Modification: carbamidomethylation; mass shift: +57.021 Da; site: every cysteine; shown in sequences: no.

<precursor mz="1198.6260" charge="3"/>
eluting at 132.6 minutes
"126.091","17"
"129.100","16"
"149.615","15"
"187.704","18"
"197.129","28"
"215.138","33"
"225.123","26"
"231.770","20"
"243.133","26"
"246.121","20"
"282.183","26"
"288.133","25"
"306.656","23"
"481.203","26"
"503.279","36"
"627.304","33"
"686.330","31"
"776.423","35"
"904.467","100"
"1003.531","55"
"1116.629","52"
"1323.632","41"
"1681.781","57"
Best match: EIESNLSALTFSYLTSHDVLGSIIVGASSVDQLK
P(correct): 0.60
Observed mass: 3592.856 Da
Peak identities: {"y4": 503.279, "y7": 776.423, "y9": 904.467, "y10": 1003.531, "y11": 1116.629, "b2": 243.133, "b6": 686.330, "y1-H2O": 129.100, "b2-H2O": 225.123, "a2": 215.138}

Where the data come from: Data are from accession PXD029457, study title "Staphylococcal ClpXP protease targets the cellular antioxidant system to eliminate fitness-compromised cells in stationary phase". The analysed material came from Staphylococcus aureus. Digestion enzyme: trypsin. Source instrument: Orbitrap Fusion Lumos.